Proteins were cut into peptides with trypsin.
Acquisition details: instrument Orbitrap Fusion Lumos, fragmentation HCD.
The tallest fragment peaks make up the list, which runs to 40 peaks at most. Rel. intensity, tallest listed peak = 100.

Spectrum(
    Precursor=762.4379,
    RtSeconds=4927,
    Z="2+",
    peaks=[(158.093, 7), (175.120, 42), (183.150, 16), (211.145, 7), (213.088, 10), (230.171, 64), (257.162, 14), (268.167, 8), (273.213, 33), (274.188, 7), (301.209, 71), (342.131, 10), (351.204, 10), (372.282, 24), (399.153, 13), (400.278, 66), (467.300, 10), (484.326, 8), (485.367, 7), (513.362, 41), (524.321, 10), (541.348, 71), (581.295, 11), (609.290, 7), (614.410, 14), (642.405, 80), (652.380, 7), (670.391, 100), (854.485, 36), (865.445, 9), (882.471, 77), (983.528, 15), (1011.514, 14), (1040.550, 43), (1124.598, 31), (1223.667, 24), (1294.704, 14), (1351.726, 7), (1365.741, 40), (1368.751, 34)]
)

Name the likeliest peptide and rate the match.
1. [TMT6plex]-AVLEPDEGPIVR (prob. 99%)

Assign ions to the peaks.
158.093: y1-NH3
175.120: y1
183.150: internal PI-CO
211.145: internal PI
213.088: internal PD
230.171: whole tag
257.162: y2-NH3
268.167: internal GPI
273.213: a1
274.188: y2
301.209: b1
342.131: internal EPD
372.282: a2
399.153: internal PDEG
400.278: b2
467.300: y4-NH3
484.326: y4
485.367: a3
513.362: b3
524.321: y5-NH3
541.348: y5
609.290: internal PDEGPI
614.410: a4
642.405: b4
652.380: y6-H2O
670.391: y6
854.485: b6
865.445: y8-NH3
882.471: y8
983.528: b7
1011.514: y9
1040.550: b8
1124.598: y10
1223.667: y11

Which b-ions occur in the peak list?
b1, b2, b3, b4, b6, b7 and b8.

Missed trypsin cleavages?
No missed cleavages.

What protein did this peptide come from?
Hydrogenase large subunit domain protein (Dhaf_0996, B8FYG9), residues 62 to 73.